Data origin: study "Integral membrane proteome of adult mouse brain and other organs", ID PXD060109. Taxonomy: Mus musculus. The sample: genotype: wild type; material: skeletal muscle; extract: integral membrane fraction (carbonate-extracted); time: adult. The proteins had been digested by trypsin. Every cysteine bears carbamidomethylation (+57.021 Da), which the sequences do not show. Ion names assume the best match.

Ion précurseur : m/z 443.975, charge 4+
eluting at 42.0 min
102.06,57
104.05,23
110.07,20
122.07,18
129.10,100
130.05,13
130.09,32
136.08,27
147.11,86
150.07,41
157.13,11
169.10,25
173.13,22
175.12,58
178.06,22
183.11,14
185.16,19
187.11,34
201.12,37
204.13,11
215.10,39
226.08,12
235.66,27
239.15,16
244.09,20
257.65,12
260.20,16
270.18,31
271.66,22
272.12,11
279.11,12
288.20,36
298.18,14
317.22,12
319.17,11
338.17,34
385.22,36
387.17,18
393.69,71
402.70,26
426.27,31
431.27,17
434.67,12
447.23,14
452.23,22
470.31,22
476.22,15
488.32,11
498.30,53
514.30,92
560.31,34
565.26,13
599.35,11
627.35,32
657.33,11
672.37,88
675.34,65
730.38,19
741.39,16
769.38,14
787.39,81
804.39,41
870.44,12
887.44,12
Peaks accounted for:
102.06: Imm-E
175.12: y1
239.15: b2-NH3
271.66: y4-H2O 2+
338.17: y5 2+
385.22: b3
393.69: y6-H2O 2+
402.70: y6 2+
431.27: y3
452.23: y7 2+
470.31: a4
498.30: b4
560.31: y4
565.26: y9-NH3 2+
599.35: a5
627.35: b5
657.33: y5-H2O
675.34: y5
741.39: b6
804.39: y6
870.44: b7
Proposed peptide: VRELENEVEN[+0.9840]EQKR (confidence 99%)
PTMs: deamidation on N10 | Chemical formula: C72H121N23O29 | Cleavages seen: 10 of 13 | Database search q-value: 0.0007 | Observed mass: 1771.871 Da | Order taken from the database: V1-E3, Q12-K13